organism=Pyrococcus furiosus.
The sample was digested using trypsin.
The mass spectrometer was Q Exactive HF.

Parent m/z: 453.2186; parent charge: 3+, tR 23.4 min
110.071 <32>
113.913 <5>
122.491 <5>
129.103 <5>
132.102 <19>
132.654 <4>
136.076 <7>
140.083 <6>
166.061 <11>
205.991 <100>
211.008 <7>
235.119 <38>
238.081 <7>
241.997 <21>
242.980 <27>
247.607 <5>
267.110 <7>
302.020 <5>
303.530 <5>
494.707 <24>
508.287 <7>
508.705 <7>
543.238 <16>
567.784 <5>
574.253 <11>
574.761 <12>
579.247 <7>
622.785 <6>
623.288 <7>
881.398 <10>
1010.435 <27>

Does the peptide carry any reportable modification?
No.

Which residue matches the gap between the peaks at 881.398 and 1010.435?
Observed 129.037, residue mass 129.043, matched to glutamate (E).

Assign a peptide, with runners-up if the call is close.
1. LPHEEEDRGYL - 0.99

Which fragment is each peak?
110.071 (imm(H)), 132.102 (y1), 136.076 (imm(Y)), 508.287 (y4), 574.253 (y9++), 622.785 (y10++), 623.288 (y10++ 13C), 881.398 (y7), 1010.435 (y8)